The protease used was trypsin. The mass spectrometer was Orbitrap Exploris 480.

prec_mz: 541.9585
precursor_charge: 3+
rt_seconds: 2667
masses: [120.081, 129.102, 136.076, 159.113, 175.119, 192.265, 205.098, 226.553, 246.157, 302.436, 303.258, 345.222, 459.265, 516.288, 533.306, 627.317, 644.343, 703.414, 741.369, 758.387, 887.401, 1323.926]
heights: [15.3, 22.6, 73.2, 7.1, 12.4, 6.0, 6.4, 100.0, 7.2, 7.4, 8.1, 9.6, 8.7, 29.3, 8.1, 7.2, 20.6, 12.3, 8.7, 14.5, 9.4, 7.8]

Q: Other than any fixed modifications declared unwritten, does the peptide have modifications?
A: No.

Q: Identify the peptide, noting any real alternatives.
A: GIKFSVAYNQGNVAR, probability 99%

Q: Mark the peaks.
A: [(120.081, "F immonium"), (136.076, "Y immonium"), (175.119, "y1"), (246.157, "y2"), (345.222, "y3"), (459.265, "y4"), (516.288, "y5"), (533.306, "b5"), (627.317, "y6-NH3"), (644.343, "y6"), (703.414, "b7"), (741.369, "y7-NH3"), (758.387, "y7")]

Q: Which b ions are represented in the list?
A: b5 and b7.

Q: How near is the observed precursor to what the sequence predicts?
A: The error is +0.5 ppm, given a calculated m/z of 541.9582.

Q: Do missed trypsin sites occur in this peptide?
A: Count: 1. Location: after K3.